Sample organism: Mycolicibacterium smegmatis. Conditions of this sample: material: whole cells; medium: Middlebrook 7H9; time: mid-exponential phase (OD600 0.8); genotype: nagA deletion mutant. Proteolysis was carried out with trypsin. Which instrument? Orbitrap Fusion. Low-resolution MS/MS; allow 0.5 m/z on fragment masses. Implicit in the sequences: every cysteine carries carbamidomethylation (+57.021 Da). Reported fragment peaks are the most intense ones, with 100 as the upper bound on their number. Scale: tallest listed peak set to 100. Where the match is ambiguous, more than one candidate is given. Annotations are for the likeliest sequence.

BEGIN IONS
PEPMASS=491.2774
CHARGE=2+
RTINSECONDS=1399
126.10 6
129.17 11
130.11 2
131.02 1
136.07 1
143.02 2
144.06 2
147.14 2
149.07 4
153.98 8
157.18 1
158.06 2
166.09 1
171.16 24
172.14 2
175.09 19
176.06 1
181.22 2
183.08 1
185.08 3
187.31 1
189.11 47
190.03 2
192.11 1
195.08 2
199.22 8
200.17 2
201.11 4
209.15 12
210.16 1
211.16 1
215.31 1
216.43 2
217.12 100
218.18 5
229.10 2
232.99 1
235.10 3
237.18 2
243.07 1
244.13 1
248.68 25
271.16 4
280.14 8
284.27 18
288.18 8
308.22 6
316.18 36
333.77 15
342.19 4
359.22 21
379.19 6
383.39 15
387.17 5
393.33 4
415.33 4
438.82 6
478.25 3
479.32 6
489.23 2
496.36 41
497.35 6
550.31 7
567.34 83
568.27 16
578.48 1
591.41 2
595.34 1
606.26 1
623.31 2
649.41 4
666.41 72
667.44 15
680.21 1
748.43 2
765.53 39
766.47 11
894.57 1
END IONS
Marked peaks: 175.09: y1 | 359.22: y3 | 496.36: y4 | 248.68: y4++ | 567.34: y5 | 284.27: y5++ | 666.41: y6 | 333.77: y6++ | 765.53: y7 | 383.39: y7++ | 217.12: b2 | 316.18: b3 | 415.33: b4 | 158.06: y1-NH3 | 271.16: y2-NH3 | 342.19: y3-NH3 | 478.25: y4-H2O | 479.32: y4-NH3 | 550.31: y5-NH3 | 649.41: y6-NH3 | 199.22: b2-H2O | 189.11: a2 | 288.18: y2 or a3 | 497.35: y4 isotope | 568.27: y5 isotope | 667.44: y6 isotope | 766.47: y7 isotope
Likeliest peptide: SEVVAHALR
Estimated confidence: secure, 99%
PTMs: none; Calculated mass: 980.5403 Da; Precursor mass error: -0.1 ppm; Matched intensity: 79%; Bond coverage: 6 of 8; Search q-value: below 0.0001; Source protein: Tyrosine-protein kinase PtkA (MSMEG_4308, A0R097); Species: Mycolicibacterium smegmatis; Measured neutral mass: 980.540 Da